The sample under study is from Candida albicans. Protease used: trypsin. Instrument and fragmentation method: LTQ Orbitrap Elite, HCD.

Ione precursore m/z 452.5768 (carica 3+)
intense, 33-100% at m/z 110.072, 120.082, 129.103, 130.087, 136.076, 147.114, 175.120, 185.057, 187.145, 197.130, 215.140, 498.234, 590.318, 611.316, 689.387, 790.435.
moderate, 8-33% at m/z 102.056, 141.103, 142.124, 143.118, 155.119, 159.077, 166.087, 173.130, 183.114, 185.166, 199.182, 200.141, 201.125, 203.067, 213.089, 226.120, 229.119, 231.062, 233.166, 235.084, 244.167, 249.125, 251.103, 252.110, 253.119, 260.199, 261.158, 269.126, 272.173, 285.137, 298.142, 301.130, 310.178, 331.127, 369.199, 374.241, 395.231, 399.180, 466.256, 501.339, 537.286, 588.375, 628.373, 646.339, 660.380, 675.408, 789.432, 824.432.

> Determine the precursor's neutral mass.
From (m/z − 1.00728) × 3 we get 1354.709 Da.

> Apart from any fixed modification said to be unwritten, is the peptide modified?
None to report.

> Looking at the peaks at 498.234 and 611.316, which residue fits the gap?
Difference 113.082, in line with leucine or isoleucine (L/I) (residue mass 113.084).

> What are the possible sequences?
{"ERPDLVNHFTK": "firm"}

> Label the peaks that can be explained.
102.056	a1
110.072	imm(H)
120.082	imm(F)
129.103	y1-H2O
130.087	y1-NH3
147.114	y1
269.126	b2-NH3
395.231	y3
399.180	NHF internal
498.234	b4
611.316	b5
646.339	y5
824.432	b7

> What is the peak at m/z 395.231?
Peak m/z 395.231 -> y3: the last 3 residues (FTK), charge 1+.